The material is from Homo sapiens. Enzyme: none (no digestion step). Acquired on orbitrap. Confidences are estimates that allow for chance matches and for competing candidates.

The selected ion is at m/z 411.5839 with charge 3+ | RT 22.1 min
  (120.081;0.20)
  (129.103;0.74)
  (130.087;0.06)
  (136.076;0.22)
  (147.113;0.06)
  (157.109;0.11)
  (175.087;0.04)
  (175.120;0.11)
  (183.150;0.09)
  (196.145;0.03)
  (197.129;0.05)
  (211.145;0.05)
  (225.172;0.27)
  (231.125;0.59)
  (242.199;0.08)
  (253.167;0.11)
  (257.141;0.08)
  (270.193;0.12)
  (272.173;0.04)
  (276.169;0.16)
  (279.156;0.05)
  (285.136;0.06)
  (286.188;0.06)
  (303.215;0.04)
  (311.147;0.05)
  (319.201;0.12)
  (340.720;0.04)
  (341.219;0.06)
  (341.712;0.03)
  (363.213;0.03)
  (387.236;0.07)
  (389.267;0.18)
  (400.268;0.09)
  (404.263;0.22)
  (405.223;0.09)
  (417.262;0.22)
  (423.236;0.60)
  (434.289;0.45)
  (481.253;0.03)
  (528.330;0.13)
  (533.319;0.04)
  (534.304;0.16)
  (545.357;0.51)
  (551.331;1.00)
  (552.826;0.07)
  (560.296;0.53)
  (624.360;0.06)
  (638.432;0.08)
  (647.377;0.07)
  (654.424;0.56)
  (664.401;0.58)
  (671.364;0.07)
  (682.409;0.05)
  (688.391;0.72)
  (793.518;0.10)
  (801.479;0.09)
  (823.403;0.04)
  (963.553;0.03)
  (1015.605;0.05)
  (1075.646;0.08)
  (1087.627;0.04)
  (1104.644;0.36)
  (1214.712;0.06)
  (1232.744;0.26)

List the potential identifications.
* RIFKHFTRK | 99%

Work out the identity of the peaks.
120.08 = imm(F) | 129.10 = y1-H2O+ | 130.09 = y1-NH3+ | 147.11 = y1+ | 242.20 = a2+ | 253.17 = b2-NH3+ | 257.14 = internal HF-CO | 270.19 = b2+ | 276.17 = y4++ | 285.14 = internal HF | 286.19 = y2-NH3+ | 303.22 = y2+ | 341.71 = b5++ | 387.24 = y3-NH3+ | 389.27 = a3+ | 404.26 = y3+ | 405.22 = internal FTR | 417.26 = b3+ | 528.33 = b4-NH3+ | 533.32 = y4-H2O+ | 534.30 = y4-NH3+ | 545.36 = b4+ | 551.33 = y4+ | 560.30 = internal FKHF | 664.40 = b5-H2O+ | 671.36 = y5-NH3+ | 688.39 = y5+ | 963.55 = y7+ | 1232.74 = p+

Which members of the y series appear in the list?
y1, y2, y3, y4, y5 and y7.

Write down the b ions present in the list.
b2, b3, b4 and b5.